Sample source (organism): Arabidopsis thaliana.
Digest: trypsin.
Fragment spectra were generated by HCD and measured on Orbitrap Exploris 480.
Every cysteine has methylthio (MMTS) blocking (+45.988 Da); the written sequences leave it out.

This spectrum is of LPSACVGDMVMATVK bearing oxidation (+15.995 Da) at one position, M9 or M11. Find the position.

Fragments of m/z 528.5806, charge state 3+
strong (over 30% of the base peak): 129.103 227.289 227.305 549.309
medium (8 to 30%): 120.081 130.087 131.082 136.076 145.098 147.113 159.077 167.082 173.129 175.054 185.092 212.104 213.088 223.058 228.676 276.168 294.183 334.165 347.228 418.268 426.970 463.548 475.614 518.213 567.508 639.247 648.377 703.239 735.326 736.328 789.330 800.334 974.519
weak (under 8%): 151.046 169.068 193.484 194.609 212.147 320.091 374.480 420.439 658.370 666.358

So it is M9: LPSACVGDM(ox)VMATVK. Evidence: y5 at 549.309 and y6 at 648.377. Fits M9. Does not fit M11.

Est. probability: 99%
Peak labels: 147.113 = y1, 347.228 = y3, 418.268 = y4, 549.309 = y5, 648.377 = y6, 518.213 = b5, 789.330 = b8, 129.103 = y1-18, 130.087 = y1-17, 320.091 = internal-GDM(ox)